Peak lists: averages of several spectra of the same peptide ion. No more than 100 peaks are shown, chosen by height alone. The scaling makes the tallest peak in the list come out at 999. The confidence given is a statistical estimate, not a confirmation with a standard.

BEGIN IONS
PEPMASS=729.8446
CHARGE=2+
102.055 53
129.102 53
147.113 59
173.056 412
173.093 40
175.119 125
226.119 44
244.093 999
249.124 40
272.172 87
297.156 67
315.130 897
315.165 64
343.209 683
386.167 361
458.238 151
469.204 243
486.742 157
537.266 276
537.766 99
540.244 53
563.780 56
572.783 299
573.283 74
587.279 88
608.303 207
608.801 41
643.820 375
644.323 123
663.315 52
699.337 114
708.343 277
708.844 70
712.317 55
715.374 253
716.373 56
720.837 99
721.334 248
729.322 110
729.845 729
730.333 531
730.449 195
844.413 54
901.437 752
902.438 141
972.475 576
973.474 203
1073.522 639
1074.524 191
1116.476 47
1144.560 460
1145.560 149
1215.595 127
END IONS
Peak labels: 175.119 [y1 +R], 272.172 [y2 +P], 343.209 [y3 +A], 458.238 [y4 +D], 587.279 [y5 +E], 715.374 [y6 +K], 844.413 [y7 +E], 901.437 [y8 +G], 972.475 [y9 +A], 486.742 [y9^2], 1073.522 [y10 +T], 537.266 [y10^2], 1144.560 [y11 +A], 572.783 [y11^2], 1215.595 [y12 +A], 608.303 [y12^2], 643.820 [y13^2 +A], 173.056 [b1 +(+43.01)-E], 244.093 [b2 +A], 315.130 [b3 +A], 386.167 [b4 +A], 1116.476 [b11], 563.780 [y11-H2O^2], 469.204 [b5-H2O], 540.244 [b6-H2O], 720.837 [precursor-H2O^2], 721.334 [precursor-NH3^2], 729.845 [precursor^2], 173.093 [AT internal], 297.156 [GEK-H2O internal], 315.165 [GEK internal], 102.055 [immonium E], 537.766 [y10^2 isotope], 573.283 [y11^2 isotope], 608.801 [y12^2 isotope], 644.323 [y13^2 isotope], 716.373 [y6 isotope], 902.438 [y8 isotope], 973.474 [y9 isotope], 1074.524 [y10 isotope], 1145.560 [y11 isotope]
Best candidate: (+43.01)-EAAATAGEKEDAPR [99%]
Mods: carbamylation on the N-terminus | Molecular formula: C58H95N19O25 | Theoretical neutral mass: 1457.6746 Da | From protein: RNA chaperone ProQ (proQ, P45577) | Organism: Escherichia coli | Order taken from the database: none

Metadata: Organism of origin: Escherichia coli. Tandem mass spectra were obtained by HCD.